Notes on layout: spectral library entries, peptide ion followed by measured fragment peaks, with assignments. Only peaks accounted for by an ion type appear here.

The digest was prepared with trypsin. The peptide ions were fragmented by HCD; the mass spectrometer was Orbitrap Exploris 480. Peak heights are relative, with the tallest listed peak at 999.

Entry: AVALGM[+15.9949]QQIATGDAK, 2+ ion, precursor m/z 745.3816
129.102[268] y1-H2O
143.118[341] a2
147.112[325] y1
171.112[635] b2
218.149[205] y2
242.150[999] b3
390.195[173] y4
491.250[276] y5
562.281[433] y6
675.365[222] y7
803.427[203] y8
931.472[324] y9
1071.544[225] y11-CH4SO
1135.540[698] y11
1248.612[185] y12
1319.655[167] y13
Estimated probability: 90%

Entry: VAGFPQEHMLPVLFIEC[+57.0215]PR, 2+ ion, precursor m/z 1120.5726
226.118[90] int. PQ
228.134[130] b3
272.170[63] y2
347.207[170] a4
355.160[147] int. PQE
375.204[53] b4
432.201[124] y3
492.218[76] int. PQEH
561.241[86] y4
623.259[107] int. PQEHM
674.328[119] y5
729.353[81] b7
736.344[187] int. PQEHML
821.398[163] y6
838.423[67] a8
866.413[232] b8
933.474[539] y15^2
997.454[313] b9
1071.047[57] y18^2
1110.540[429] b10
1130.602[999] y9
1243.689[396] y10
1306.663[53] b12
1374.725[321] y11
1511.782[291] y12
1640.829[97] y13
1641.840[114] y13 iso1
1865.957[139] y15
Estimated probability: 99%

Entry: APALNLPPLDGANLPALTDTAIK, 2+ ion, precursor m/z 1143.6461
169.097[92] b2
228.134[53] int. LN
240.134[84] b3
282.179[102] int. PAL
299.170[69] int. ALN
353.218[78] b4
396.224[100] int. PALN
422.236[44] int. NLPP
423.224[66] int. PPLD
432.282[48] y4
450.232[126] b5-NH3
467.260[227] b5
509.307[104] int. PALNL
552.350[301] a6
563.318[211] b6-NH3
580.344[659] b6
648.359[49] y6
677.393[52] b7
853.968[301] y17^2
929.530[222] y9
1002.557[56] b10
1042.618[57] y10
1156.662[52] y11
1284.713[203] y13
1357.756[53] b14
1399.733[69] y14
1609.880[156] y16
1688.933[52] y17-H2O
1689.896[82] y17-NH3
1706.940[999] y17
1820.015[50] y18
Estimated probability: 90%

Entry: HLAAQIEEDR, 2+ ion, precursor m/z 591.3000
110.071[462] Imm-H
175.119[165] y1
200.103[24] int. AQ
223.155[416] a2
251.150[522] b2
290.146[59] y2
304.178[77] b3-H2O
322.187[58] b3
393.224[45] b4
419.189[23] y3
521.281[27] b5
548.228[27] y4
582.294[65] p-H2O^2
661.316[57] y5
789.377[65] y6
860.416[217] y7
892.455[26] b8
931.449[999] y8
1007.485[31] b9
1044.533[325] y9
Estimated probability: 99%

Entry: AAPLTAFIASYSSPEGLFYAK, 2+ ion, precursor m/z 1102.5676
147.113[64] y1
183.149[104] int. PL-CO
211.144[116] int. PL
218.150[118] y2
240.134[129] b3
294.180[203] int. PLT-H2O
312.191[273] int. PLT
325.222[60] a4
353.218[72] b4
381.213[178] y3
383.229[209] int. APLT
436.258[89] b5-H2O
454.264[147] b5
507.292[246] b6-H2O
525.303[197] b6
528.280[216] y4
530.296[265] int. PLTAF
643.381[180] int. PLTAFI
654.360[95] b7-H2O
672.371[353] b7
698.390[126] y6
767.446[71] b8-H2O
785.455[313] b8
856.488[174] b9
924.480[477] y8
1011.513[313] y9
1098.546[544] y10
1261.608[355] y11
1348.641[647] y12
1419.679[999] y13
1532.760[431] y14
1679.834[358] y15
1750.871[203] y16
1851.913[131] y17
Estimated probability: 99%